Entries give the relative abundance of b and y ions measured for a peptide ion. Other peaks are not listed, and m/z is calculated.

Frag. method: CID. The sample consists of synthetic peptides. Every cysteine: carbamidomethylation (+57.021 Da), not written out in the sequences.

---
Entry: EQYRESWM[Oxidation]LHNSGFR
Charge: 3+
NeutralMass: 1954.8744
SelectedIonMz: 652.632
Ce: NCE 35
msms:
- [190.11, 2, "y3²⁺"]
- [233.62, 3, "y4²⁺"]
- [258.11, 18, "b2"]
- [290.65, 1, "y5²⁺"]
- [322.19, 14, "y2"]
- [359.17, 142, "y6²⁺"]
- [379.21, 26, "y3"]
- [397.18, 4, "b6²⁺"]
- [415.72, 33, "y7²⁺"]
- [421.17, 8, "b3"]
- [466.24, 102, "y4"]
- [489.23, 47, "y8²⁺"]
- [490.22, 50, "b7²⁺"]
- [577.27, 36, "b4"]
- [580.28, 373, "y5"]
- [582.27, 77, "y9²⁺"]
- [620.28, 130, "b9²⁺"]
- [625.79, 999, "y10²⁺"]
- [688.81, 121, "b10²⁺"]
- [690.31, 46, "y11²⁺"]
- [706.32, 50, "b5"]
- [717.34, 259, "y6"]
- [745.83, 51, "b11²⁺"]
- [768.36, 22, "y12²⁺"]
- [789.34, 32, "b12²⁺"]
- [793.35, 40, "b6"]
- [817.85, 30, "b13²⁺"]
- [830.43, 128, "y7"]
- [849.89, 152, "y13²⁺"]
- [891.39, 67, "b14²⁺"]
- [913.92, 17, "y14²⁺"]
- [977.46, 13, "y8"]
- [979.43, 82, "b7"]
- [1126.46, 41, "b8"]
- [1239.55, 59, "b9"]
- [1250.57, 2, "y10"]

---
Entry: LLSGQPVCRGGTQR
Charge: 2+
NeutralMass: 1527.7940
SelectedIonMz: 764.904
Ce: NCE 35
msms:
- [227.18, 116, "b2"]
- [303.18, 93, "y2"]
- [314.21, 113, "b3"]
- [371.23, 68, "b4"]
- [404.23, 146, "y3"]
- [417.70, 88, "y7²⁺"]
- [461.25, 157, "y4"]
- [467.24, 63, "y8²⁺"]
- [499.29, 291, "b5"]
- [506.27, 38, "b9²⁺"]
- [515.76, 818, "y9²⁺"]
- [518.27, 999, "y5"]
- [534.78, 41, "b10²⁺"]
- [563.30, 40, "b11²⁺"]
- [579.79, 196, "y10²⁺"]
- [596.34, 60, "b6"]
- [608.30, 544, "y11²⁺"]
- [651.82, 766, "y12²⁺"]
- [674.37, 188, "y6"]
- [695.41, 125, "b7"]
- [708.36, 293, "y13²⁺"]
- [834.40, 120, "y7"]
- [855.44, 53, "b8"]
- [933.47, 54, "y8"]
- [1011.54, 532, "b9"]
- [1030.52, 220, "y9"]
- [1068.56, 119, "b10"]
- [1125.58, 201, "b11"]
- [1158.58, 19, "y10"]
- [1215.60, 9, "y11"]
- [1226.63, 202, "b12"]
- [1302.63, 33, "y12"]
- [1354.69, 970, "b13"]

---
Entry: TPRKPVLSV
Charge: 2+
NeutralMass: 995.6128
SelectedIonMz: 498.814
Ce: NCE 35
msms:
- [205.12, 184, "y2"]
- [242.16, 3, "b4²⁺"]
- [321.71, 3, "y6²⁺"]
- [355.21, 31, "b3"]
- [396.76, 999, "b7²⁺"]
- [399.76, 71, "y7²⁺"]
- [417.27, 52, "y4"]
- [440.27, 595, "b8²⁺"]
- [448.29, 72, "y8²⁺"]
- [483.30, 89, "b4"]
- [514.32, 53, "y5"]
- [580.36, 14, "b5"]
- [642.42, 41, "y6"]
- [679.42, 360, "b6"]
- [792.51, 303, "b7"]
- [798.52, 12, "y7"]
- [879.54, 10, "b8"]
- [895.57, 3, "y8"]

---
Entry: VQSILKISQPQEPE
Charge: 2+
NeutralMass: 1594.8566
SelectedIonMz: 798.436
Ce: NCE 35
msms:
- [228.13, 3, "b2"]
- [245.11, 90, "y2"]
- [315.17, 6, "b3"]
- [374.16, 23, "y3"]
- [428.25, 8, "b4"]
- [435.28, 1, "b8²⁺"]
- [499.31, 1, "b9²⁺"]
- [502.21, 5, "y4"]
- [528.27, 1, "y9²⁺"]
- [541.33, 27, "b5"]
- [547.83, 1, "b10²⁺"]
- [584.81, 4, "y10²⁺"]
- [599.27, 926, "y5"]
- [641.36, 5, "y11²⁺"]
- [669.43, 33, "b6"]
- [676.38, 44, "b12²⁺"]
- [724.91, 18, "b13²⁺"]
- [727.33, 135, "y6"]
- [748.90, 6, "y13²⁺"]
- [782.51, 102, "b7"]
- [814.36, 25, "y7"]
- [869.55, 176, "b8"]
- [927.44, 61, "y8"]
- [997.60, 999, "b9"]
- [1055.54, 58, "y9"]
- [1094.66, 8, "b10"]
- [1168.62, 40, "y10"]
- [1222.72, 53, "b11"]
- [1281.70, 10, "y11"]
- [1351.76, 376, "b12"]
- [1368.74, 48, "y12"]
- [1448.81, 1, "b13"]

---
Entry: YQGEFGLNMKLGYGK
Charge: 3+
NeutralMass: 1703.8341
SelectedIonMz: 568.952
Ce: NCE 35
msms:
- [184.10, 1, "y3²⁺"]
- [204.13, 3, "y2"]
- [269.16, 1, "y5²⁺"]
- [292.13, 119, "b2"]
- [333.20, 1, "y6²⁺"]
- [349.15, 7, "b3"]
- [367.20, 4, "y3"]
- [398.72, 3, "y7²⁺"]
- [424.22, 10, "y4"]
- [455.74, 11, "y8²⁺"]
- [478.19, 11, "b4"]
- [512.29, 13, "y9²⁺"]
- [537.30, 12, "y5"]
- [540.80, 52, "y10²⁺"]
- [614.33, 118, "y11²⁺"]
- [625.26, 3, "b5"]
- [665.40, 9, "y6"]
- [669.83, 6, "b12²⁺"]
- [678.85, 33, "y12²⁺"]
- [682.28, 2, "b6"]
- [707.36, 999, "y13²⁺"]
- [751.36, 2, "b13²⁺"]
- [771.39, 60, "y14²⁺"]
- [779.87, 1, "b14²⁺"]
- [795.37, 4, "b7"]
- [796.44, 6, "y7"]
- [909.41, 2, "b8"]
- [910.48, 10, "y8"]
- [1023.57, 2, "y9"]
- [1040.45, 1, "b9"]
- [1080.59, 3, "y10"]
- [1168.55, 1, "b10"]
- [1227.66, 1, "y11"]
- [1338.65, 1, "b12"]
- [1413.72, 1, "y13"]

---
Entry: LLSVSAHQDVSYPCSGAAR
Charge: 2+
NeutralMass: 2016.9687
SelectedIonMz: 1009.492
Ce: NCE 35
msms:
- [314.21, 5, "b3"]
- [317.19, 4, "y3"]
- [374.21, 21, "y4"]
- [413.28, 7, "b4"]
- [461.25, 28, "y5"]
- [476.25, 6, "b9²⁺"]
- [500.31, 5, "b5"]
- [525.78, 4, "b10²⁺"]
- [534.25, 4, "y10²⁺"]
- [569.30, 5, "b11²⁺"]
- [571.34, 11, "b6"]
- [621.28, 32, "y6"]
- [650.83, 7, "b12²⁺"]
- [655.79, 6, "y12²⁺"]
- [699.36, 3, "b13²⁺"]
- [708.40, 119, "b7"]
- [718.33, 999, "y7"]
- [724.32, 162, "y13²⁺"]
- [759.84, 38, "y14²⁺"]
- [779.37, 4, "b14²⁺"]
- [803.36, 128, "y15²⁺"]
- [822.89, 7, "b15²⁺"]
- [836.46, 137, "b8"]
- [852.89, 78, "y16²⁺"]
- [881.39, 288, "y8"]
- [896.41, 266, "y17²⁺"]
- [922.44, 6, "b18²⁺"]
- [951.49, 257, "b9"]
- [952.95, 152, "y18²⁺"]
- [968.43, 552, "y9"]
- [1050.56, 259, "b10"]
- [1067.49, 323, "y10"]
- [1137.59, 121, "b11"]
- [1182.52, 369, "y11"]
- [1300.65, 279, "b12"]
- [1310.58, 317, "y12"]
- [1397.71, 12, "b13"]
- [1447.64, 252, "y13"]
- [1518.68, 64, "y14"]
- [1557.74, 12, "b14"]
- [1605.71, 88, "y15"]
- [1644.77, 9, "b15"]
- [1701.79, 2, "b16"]
- [1704.78, 6, "y16"]
- [1772.83, 13, "b17"]
- [1791.81, 6, "y17"]
- [1843.86, 24, "b18"]

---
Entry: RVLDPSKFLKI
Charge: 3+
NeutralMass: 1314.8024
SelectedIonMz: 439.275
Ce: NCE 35
msms:
- [128.59, 1, "b2²⁺"]
- [132.10, 7, "y1"]
- [185.13, 5, "b3²⁺"]
- [187.14, 1, "y3²⁺"]
- [256.18, 4, "b2"]
- [260.20, 13, "y2"]
- [291.17, 2, "b5²⁺"]
- [324.73, 7, "y5²⁺"]
- [368.24, 6, "y6²⁺"]
- [369.26, 7, "b3"]
- [373.28, 11, "y3"]
- [398.74, 15, "b7²⁺"]
- [416.77, 999, "y7²⁺"]
- [472.27, 6, "b8²⁺"]
- [474.28, 1, "y8²⁺"]
- [484.29, 568, "b4"]
- [520.35, 37, "y4"]
- [528.81, 22, "b9²⁺"]
- [580.36, 2, "y10²⁺"]
- [581.34, 5, "b5"]
- [592.86, 101, "b10²⁺"]
- [648.44, 15, "y5"]
- [668.37, 16, "b6"]
- [735.48, 11, "y6"]
- [796.47, 4, "b7"]
- [832.53, 1, "y7"]
- [943.54, 1, "b8"]
- [947.56, 1, "y8"]
- [1056.62, 3, "b9"]
- [1060.64, 1, "y9"]

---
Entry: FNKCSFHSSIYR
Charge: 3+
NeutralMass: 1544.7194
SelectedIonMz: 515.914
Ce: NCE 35
msms:
- [169.59, 3, "y2²⁺"]
- [175.12, 39, "y1"]
- [195.61, 6, "b3²⁺"]
- [226.14, 36, "y3²⁺"]
- [262.12, 146, "b2"]
- [269.65, 4, "y4²⁺"]
- [275.63, 5, "b4²⁺"]
- [313.17, 10, "y5²⁺"]
- [338.18, 40, "y2"]
- [381.70, 194, "y6²⁺"]
- [390.21, 24, "b3"]
- [392.68, 7, "b6²⁺"]
- [451.27, 72, "y3"]
- [455.23, 92, "y7²⁺"]
- [461.21, 394, "b7²⁺"]
- [498.75, 230, "y8²⁺"]
- [504.72, 999, "b8²⁺"]
- [538.30, 205, "y4"]
- [548.24, 25, "b9²⁺"]
- [550.24, 30, "b4"]
- [578.76, 584, "y9²⁺"]
- [604.78, 18, "b10²⁺"]
- [625.33, 592, "y5"]
- [637.28, 26, "b5"]
- [642.81, 864, "y10²⁺"]
- [686.31, 35, "b11²⁺"]
- [699.83, 130, "y11²⁺"]
- [762.39, 86, "y6"]
- [784.34, 84, "b6"]
- [909.46, 12, "y7"]
- [921.40, 3, "b7"]
- [996.49, 38, "y8"]
- [1008.44, 1, "b8"]
- [1095.47, 1, "b9"]
- [1156.52, 15, "y9"]
- [1208.55, 1, "b10"]

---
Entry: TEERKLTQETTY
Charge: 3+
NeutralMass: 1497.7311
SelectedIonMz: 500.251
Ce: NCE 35
msms:
- [182.08, 123, "y1"]
- [231.10, 7, "b2"]
- [283.13, 22, "y2"]
- [322.67, 1, "b5²⁺"]
- [360.14, 3, "b3"]
- [379.21, 1, "b6²⁺"]
- [384.18, 2, "y3"]
- [429.74, 5, "b7²⁺"]
- [492.26, 1, "y8²⁺"]
- [493.77, 4, "b8²⁺"]
- [513.22, 1, "y4"]
- [516.24, 2, "b4"]
- [558.29, 17, "b9²⁺"]
- [570.31, 1, "y9²⁺"]
- [608.81, 88, "b10²⁺"]
- [634.83, 13, "y10²⁺"]
- [641.28, 31, "y5"]
- [644.34, 1, "b5"]
- [659.34, 999, "b11²⁺"]
- [699.35, 2, "y11²⁺"]
- [742.33, 1, "y6"]
- [757.42, 1, "b6"]
- [855.41, 1, "y7"]
- [858.47, 1, "b7"]
- [983.50, 1, "y8"]
- [986.53, 2, "b8"]